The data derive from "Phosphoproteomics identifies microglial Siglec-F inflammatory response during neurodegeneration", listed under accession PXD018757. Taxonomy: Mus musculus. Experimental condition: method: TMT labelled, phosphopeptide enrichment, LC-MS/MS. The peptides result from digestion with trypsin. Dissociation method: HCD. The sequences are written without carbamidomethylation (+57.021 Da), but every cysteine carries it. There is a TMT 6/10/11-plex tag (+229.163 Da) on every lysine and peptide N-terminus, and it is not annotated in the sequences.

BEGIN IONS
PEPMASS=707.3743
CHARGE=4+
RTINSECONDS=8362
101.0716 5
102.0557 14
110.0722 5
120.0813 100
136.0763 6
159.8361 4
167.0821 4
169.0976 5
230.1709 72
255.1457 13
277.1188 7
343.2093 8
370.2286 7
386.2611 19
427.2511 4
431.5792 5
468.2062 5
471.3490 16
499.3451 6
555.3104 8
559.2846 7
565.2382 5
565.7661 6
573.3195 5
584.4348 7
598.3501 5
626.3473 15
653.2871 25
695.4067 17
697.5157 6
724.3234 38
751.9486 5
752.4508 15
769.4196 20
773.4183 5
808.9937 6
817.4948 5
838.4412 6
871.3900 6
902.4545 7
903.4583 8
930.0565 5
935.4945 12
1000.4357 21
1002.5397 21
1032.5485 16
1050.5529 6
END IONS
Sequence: AS(ph)GQAFELILKPPS(ph)PISEAPR
Reliability: 0.99
Modified residues: phosphorylation on S2 and phosphorylation on S14
Backbone bonds with an ion: 9 of 20
Protein match: Stathmin-2 (Stmn2, P55821)
Residues: 49-69
Neutral mass: 2825.468 Da
Interpreted peaks:
343.2093 → y3
559.2846 → y5
769.4196 → y7
565.7661 → y10 2+
468.2062 → b2
653.2871 → b4
724.3234 → b5
871.3900 → b6
1000.4357 → b7
255.1457 → y2-NH3
838.4412 → y8-H3PO4
935.4945 → y9-H3PO4
1032.5485 → y10-H3PO4
695.4067 → y11-H3PO4 2+
751.9486 → y12-H3PO4 2+
370.2286 → b2-H3PO4
427.2511 → b3-H3PO4
555.3104 → b4-H3PO4
626.3473 → b5-H3PO4
773.4183 → b6-H3PO4
902.4545 → b7-H3PO4
169.0976 → int. AP
277.1188 → int. FE
471.3490 → int. LK
584.4348 → int. ILK
697.5157 → int. LILK
101.0716 → imm. Q
102.0557 → imm. E
120.0813 → imm. F
230.1709 → intact tag
903.4583 → b7-H3PO4 M+1